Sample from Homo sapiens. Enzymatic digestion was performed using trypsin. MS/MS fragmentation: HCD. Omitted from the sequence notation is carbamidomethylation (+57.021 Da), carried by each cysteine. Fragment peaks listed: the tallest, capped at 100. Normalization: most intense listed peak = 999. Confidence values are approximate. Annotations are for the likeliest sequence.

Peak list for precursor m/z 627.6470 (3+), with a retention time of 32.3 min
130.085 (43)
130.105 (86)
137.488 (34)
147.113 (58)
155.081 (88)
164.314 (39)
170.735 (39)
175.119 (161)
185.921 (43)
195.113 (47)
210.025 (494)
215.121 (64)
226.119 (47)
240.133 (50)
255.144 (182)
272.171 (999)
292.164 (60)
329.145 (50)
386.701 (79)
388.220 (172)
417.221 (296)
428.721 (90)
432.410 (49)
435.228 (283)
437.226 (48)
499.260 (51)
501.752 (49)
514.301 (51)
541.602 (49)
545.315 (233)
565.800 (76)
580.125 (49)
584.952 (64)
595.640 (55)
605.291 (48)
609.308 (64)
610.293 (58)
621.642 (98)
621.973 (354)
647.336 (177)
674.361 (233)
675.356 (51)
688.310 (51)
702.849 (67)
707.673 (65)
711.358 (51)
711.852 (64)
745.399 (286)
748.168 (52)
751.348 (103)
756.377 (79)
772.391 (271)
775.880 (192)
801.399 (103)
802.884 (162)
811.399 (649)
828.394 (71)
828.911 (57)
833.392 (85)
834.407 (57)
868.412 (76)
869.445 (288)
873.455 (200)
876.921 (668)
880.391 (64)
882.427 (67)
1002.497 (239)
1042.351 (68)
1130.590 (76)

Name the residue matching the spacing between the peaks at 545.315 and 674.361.
The residue mass of glutamate (E) is 129.043, which matches the gap of 129.046.

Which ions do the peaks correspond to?
m/z 175.119: y1 +R
m/z 417.221: y4 +GNA
m/z 545.315: y5 +K
m/z 674.361: y6 +E
m/z 745.399: y7 +A
m/z 873.455: y8 +Q
m/z 437.226: y8(2+)
m/z 1002.497: y9 +E
m/z 501.752: y9(2+)
m/z 1130.590: y10 +K
m/z 565.800: y10(2+)
m/z 647.336: y11(2+) +Y
m/z 711.358: y12(2+) +Q
m/z 775.880: y13(2+) +E
m/z 811.399: y14(2+) +A
m/z 876.921: y15(2+) +M
m/z 584.952: y15(3+)
m/z 751.348: b6
m/z 428.721: y8-NH3(2+)
m/z 702.849: y12-NH3(2+)
m/z 802.884: y14-NH3(2+)
m/z 868.412: y15-NH3(2+)
m/z 621.642: parent-H2O(3+)
m/z 621.973: parent-NH3(3+)
m/z 292.164: internal YK
m/z 329.145: internal AEQ

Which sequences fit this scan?
KMAEQYKEQAEKGNAR
Probability correct: 99%